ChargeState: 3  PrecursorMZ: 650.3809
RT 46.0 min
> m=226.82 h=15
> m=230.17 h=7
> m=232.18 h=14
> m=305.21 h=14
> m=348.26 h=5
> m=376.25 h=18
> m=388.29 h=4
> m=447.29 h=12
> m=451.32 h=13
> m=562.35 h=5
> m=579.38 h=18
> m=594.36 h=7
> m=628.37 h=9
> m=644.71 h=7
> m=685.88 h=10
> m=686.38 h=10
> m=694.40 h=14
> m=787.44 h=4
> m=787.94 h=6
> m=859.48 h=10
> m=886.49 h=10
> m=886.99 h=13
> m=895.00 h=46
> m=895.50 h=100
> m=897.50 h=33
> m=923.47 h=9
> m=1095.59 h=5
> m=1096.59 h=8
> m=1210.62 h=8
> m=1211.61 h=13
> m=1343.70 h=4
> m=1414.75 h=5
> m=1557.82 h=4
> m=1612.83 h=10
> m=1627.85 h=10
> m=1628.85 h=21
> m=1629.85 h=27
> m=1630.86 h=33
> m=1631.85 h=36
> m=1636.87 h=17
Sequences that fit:
1. (tmtpro)-AAFK(tmtpro)NDDQK(tmtpro) (confidence 99%)
PTMs: a TMTpro tag on the N-terminus, a TMTpro tag on K4 and a TMTpro tag on K9 | Chemical formula: C68[13C]21H144N16[15N]6O25 | Precursor error: +0.5 ppm | Explained intensity: 26% | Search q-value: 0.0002 | Residues whose order the peaks leave open: N5-D6
Fragment annotation: 305.21: cleaved tag | 348.26: a1 | 376.25: b1 | 447.29: b2 | 451.32: y1 | 562.35: y2-NH3 | 579.38: y2 | 594.36: b3 | 628.37: b6^2 | 644.71: precursor-NH3^3 | 685.88: b7^2 | 686.38: b7^2 iso1 | 694.40: y3 | 787.44: y8^2 | 787.94: y8^2 iso1 | 923.47: y5

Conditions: Protein cleavage by trypsin. Note that the instrument was Orbitrap Fusion Lumos.